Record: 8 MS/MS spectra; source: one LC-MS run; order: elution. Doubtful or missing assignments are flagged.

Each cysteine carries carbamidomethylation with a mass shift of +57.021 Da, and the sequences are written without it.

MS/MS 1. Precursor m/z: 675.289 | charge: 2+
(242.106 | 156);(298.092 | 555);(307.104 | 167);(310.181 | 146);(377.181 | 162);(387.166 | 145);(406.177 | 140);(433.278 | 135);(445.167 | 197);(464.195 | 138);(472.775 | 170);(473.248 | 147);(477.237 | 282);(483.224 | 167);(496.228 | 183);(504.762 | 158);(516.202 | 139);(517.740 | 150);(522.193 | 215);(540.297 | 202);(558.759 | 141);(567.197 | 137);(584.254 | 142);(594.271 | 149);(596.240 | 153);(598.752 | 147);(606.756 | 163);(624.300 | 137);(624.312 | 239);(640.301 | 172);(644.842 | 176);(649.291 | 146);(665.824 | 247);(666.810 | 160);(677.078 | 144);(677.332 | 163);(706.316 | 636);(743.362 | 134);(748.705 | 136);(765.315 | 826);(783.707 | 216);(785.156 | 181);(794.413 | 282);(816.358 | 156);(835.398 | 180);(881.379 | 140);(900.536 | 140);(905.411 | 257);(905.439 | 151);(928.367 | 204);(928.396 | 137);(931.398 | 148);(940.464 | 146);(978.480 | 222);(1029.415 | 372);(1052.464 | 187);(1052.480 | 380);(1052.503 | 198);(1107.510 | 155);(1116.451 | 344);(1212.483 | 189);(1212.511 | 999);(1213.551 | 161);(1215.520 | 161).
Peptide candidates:
- HCFAQELECR 99%
Calculated monoisotopic mass: 1348.5652 Da
Taxon: Candidatus Lokiarchaeum
Residues the ladder does not order: E6-L7, E8-R10
Assignments: b2 (298.092), b3 (445.167), y3 (464.195), b4 (516.202), y8-H2O++ (517.740), y9++ (606.756), y5 (706.316), y6-H2O (816.358), y7 (905.411), y8 (1052.480), y9 (1212.511)

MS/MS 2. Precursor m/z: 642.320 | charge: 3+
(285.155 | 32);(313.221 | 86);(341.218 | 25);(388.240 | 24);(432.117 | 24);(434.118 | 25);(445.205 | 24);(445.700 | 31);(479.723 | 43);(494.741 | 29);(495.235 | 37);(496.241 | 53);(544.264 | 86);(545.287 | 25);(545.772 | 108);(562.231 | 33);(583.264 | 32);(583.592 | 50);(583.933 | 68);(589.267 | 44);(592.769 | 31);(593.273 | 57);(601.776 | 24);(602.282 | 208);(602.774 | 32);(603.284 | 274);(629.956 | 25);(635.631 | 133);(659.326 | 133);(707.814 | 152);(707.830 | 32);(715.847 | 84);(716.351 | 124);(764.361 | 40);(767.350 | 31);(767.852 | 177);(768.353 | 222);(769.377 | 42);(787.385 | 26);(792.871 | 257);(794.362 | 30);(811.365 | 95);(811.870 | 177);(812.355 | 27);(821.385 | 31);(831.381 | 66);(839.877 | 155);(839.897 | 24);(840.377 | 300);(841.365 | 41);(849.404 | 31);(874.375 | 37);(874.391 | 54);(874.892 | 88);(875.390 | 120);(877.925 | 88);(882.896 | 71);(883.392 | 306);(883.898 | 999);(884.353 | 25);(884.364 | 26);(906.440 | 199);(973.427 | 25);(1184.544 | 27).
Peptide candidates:
- IGGIGITEPEHGSDAVNMK 99%
Calculated monoisotopic mass: 1923.9360 Da
Taxon: Candidatus Lokiarchaeum
Residues the ladder does not order: G5-I6, T7-E8, P9-E10, S13-K19
Assignments: a4 (313.221), b4 (341.218), y9++ (479.723), y11++ (592.769), y6-H2O (659.326), y13++ (707.814), y7 (764.361), y15++ (792.871), y8 (821.385), y16++ (849.404), y17++ (877.925), y18++ (906.440), y11 (1184.544)

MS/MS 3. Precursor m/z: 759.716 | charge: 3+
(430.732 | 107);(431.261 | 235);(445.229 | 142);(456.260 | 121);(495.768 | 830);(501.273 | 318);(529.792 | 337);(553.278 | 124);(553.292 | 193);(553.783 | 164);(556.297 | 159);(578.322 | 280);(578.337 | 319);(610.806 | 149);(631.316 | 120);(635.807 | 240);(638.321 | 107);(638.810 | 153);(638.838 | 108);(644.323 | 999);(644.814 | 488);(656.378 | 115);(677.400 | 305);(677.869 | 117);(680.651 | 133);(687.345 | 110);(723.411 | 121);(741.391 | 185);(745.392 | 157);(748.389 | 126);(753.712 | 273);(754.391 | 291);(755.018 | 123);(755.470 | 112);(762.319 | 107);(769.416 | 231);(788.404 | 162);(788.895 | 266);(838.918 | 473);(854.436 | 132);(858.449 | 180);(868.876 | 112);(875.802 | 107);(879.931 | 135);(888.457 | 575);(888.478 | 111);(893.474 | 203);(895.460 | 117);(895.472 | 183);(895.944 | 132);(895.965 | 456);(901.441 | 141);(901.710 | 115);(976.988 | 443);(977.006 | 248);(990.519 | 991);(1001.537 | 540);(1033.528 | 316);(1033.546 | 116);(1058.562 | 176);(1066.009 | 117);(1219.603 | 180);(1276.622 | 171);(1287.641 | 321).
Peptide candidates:
- LEGRPSTFIGNDPSEVFGNIK 99%
Calculated monoisotopic mass: 2276.1437 Da
Taxon: Candidatus Lokiarchaeum
Residues the ladder does not order: L1-R4, P5-T7, S14-E15, G18-I20
Assignments: y4 (431.261), b4 (456.260), y9++ (495.768), b9++ (501.273), b10++ (529.792), y10++ (553.278), y10++ isotope (553.783), y5 (578.337), b12-NH3++ (635.807), y12++ (638.810), b12++ (644.323), y6 (677.400), b7 (741.391), parent-H2O+++ (753.712), b8 (888.457), y8 (893.474), y9 (990.519), b9 (1001.537), b10 (1058.562), b20++ (1066.009), y11 (1219.603), y12 (1276.622), b12 (1287.641)

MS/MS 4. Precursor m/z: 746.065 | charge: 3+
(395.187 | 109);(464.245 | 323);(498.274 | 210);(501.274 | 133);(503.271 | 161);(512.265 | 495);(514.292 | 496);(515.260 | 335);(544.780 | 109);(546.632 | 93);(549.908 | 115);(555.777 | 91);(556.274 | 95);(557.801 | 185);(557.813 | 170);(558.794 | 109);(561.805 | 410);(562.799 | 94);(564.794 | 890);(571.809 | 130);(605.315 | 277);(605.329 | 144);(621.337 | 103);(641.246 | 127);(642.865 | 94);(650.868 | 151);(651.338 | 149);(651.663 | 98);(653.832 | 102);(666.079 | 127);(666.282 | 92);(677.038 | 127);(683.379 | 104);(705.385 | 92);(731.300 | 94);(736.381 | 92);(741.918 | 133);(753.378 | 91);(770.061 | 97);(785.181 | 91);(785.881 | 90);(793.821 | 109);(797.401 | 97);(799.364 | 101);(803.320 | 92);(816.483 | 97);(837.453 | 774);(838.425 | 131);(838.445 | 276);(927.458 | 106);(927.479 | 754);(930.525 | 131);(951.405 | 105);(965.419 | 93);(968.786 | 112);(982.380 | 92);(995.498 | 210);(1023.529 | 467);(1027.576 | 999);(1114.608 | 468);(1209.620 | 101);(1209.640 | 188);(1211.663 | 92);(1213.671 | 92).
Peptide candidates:
- KPQIDPSAWVSPNATLVGDIK 90%
Calculated monoisotopic mass: 2235.1899 Da
Taxon: Candidatus Lokiarchaeum
Residues the ladder does not order: K1-A8, A14-K21
Assignments: b9++ (512.265), y10++ (514.292), y11++ (557.813), b10++ (561.805), b11++ (605.315), b12++ (653.832), y8 (816.483), b8 (837.453), y9 (930.525), b9 (1023.529), y10 (1027.576), y11 (1114.608), b11 (1209.620), y12 (1213.671)

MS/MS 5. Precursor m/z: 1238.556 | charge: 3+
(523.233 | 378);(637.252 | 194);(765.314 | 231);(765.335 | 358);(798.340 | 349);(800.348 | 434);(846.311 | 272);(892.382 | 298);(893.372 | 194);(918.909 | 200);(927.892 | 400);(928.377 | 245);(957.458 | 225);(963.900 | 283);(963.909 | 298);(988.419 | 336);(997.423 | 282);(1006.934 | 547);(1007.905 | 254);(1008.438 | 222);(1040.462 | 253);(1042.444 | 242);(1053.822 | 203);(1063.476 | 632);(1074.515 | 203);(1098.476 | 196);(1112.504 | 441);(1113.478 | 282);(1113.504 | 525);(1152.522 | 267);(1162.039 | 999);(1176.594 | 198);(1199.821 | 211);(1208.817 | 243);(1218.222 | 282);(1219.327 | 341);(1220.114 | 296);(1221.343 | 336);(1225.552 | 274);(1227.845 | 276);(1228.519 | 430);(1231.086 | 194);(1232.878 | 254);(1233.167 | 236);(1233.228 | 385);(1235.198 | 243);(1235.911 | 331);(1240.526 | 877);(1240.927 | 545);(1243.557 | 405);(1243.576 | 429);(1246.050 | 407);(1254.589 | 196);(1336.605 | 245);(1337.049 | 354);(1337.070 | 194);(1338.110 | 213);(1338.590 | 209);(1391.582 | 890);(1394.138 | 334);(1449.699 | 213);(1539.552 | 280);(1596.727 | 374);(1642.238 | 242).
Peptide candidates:
- MYFLTAHHCGM[+15.9949]GTASTAASIVVYWNYQNSTCR 45%
- M[+15.9949]YFLTAHHCGMGTASTAASIVVYWNYQNSTCR 15%
Localization is not certain.
Assignments for the leading candidate: y4 (523.233), y6 (765.335), y7 (928.377), y16-H2O++ (957.458), b19-H2O++ (997.423), y8 (1042.444), b21++ (1112.504), b22++ (1162.039), y9 (1228.519), parent-NH3+++ (1232.878), b23++ (1243.576), b24++ (1336.605), y10 (1391.582)

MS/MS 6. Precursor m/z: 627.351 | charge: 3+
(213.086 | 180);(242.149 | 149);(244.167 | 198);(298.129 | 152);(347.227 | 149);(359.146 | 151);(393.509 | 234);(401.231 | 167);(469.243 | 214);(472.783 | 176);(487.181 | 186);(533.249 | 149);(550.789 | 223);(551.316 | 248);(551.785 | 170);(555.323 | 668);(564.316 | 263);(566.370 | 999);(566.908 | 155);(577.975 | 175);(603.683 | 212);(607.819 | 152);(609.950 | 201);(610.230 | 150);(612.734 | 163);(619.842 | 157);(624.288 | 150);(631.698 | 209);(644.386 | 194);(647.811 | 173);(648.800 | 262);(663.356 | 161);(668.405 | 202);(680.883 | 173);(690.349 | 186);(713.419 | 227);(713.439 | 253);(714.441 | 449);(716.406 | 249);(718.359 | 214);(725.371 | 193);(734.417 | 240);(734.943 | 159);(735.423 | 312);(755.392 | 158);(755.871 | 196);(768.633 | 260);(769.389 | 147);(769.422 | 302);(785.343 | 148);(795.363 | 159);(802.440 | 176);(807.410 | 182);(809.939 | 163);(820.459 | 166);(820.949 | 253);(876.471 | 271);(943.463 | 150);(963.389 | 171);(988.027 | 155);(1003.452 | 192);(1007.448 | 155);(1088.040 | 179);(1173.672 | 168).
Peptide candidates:
- LQTDHLDIYLLHALSK 90%
Calculated monoisotopic mass: 1879.0203 Da
Taxon: Candidatus Lokiarchaeum
Residues the ladder does not order: L1-Q2, D4-I8, Y9-L10, H12-A13, L14-K16
Assignments: b2 (242.149), y3 (347.227), y8++ (472.783), y5 (555.323), b11++ (663.356), y6 (668.405), b6-H2O (690.349), y13++ (769.422)

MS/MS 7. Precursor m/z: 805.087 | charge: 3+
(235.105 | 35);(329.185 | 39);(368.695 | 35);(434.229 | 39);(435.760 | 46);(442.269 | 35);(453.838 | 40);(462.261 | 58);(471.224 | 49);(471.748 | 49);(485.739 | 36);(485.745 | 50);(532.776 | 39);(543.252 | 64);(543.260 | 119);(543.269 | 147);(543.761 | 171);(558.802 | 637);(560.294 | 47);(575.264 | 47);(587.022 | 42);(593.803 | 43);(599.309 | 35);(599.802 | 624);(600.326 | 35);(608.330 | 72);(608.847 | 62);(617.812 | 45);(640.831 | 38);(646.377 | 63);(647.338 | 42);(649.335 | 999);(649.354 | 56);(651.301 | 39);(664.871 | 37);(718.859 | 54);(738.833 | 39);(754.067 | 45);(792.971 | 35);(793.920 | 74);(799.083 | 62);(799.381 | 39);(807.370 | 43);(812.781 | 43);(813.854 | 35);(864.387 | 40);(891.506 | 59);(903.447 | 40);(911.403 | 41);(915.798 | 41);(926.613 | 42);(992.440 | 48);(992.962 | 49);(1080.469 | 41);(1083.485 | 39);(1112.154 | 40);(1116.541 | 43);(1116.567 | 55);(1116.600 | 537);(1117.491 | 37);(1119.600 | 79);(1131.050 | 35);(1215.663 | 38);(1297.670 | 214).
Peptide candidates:
- RLGGHTGGAYDIVPEMLIADSLK 90%
Calculated monoisotopic mass: 2412.2471 Da
Taxon: Candidatus Lokiarchaeum
Residues the ladder does not order: R1-G8, A9-Y10, P14-L17, I18-A19, D20-K23
Assignments: int(AY) (235.105), b8++ (368.695), y4 (462.261), int(PEML) (471.224), b10++ (485.745), b11++ (543.260), y10++ (558.802), b12++ (599.802), y11++ (608.330), y6 (646.377), b13++ (649.335), y12++ (664.871), parent-H2O+++ (799.083), y10 (1116.600), y11 (1215.663), b13 (1297.670)

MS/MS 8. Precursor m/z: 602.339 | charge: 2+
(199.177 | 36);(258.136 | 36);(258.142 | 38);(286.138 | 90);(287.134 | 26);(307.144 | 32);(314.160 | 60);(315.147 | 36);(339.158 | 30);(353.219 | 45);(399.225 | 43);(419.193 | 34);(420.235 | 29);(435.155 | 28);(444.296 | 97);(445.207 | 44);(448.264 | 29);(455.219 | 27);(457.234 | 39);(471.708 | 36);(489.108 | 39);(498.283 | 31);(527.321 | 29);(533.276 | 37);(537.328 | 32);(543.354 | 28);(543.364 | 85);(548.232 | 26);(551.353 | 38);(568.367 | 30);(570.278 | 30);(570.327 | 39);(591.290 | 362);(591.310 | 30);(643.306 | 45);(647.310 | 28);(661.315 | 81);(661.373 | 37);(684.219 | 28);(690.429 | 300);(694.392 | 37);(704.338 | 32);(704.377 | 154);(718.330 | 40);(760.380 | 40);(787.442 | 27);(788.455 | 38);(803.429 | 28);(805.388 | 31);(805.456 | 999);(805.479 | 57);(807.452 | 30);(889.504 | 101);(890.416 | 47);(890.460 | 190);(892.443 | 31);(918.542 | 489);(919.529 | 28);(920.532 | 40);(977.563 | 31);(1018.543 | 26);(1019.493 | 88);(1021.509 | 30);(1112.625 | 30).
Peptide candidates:
- GDLIDFVGIVR 99%
Calculated monoisotopic mass: 1202.6659 Da
Taxon: Candidatus Lokiarchaeum
Residues the ladder does not order: G1-L3, G8-R11
Assignments: a3 (258.142), b3 (286.138), b4 (399.225), int(DFVG) (419.193), y4 (444.296), y5 (543.364), b6-H2O (643.306), b6 (661.315), y6 (690.429), b7 (760.380), y7-H2O (787.442), y7 (805.456), y8 (918.542)

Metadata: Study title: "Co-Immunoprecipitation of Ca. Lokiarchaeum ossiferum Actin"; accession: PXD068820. Sample source (organism): Candidatus Lokiarchaeum ossiferum. Mild formaldehyde crosslinking, detergent lysis, anti-Lokiactin or IgG magnetic-bead IP; on-bead LysC/trypsin digestion, C18 StageTips; nanoLC (Aurora C18, 60 min gradient) on timsTOF HT in DDA-PASEF mode; FragPipe label-free quantification. Sample details: material: formaldehyde-crosslinked cell lysate; treatment: IgG beads (control); extract: immunoprecipitation, on-bead digest. Digested with trypsin. Instrument: timsTOF HT.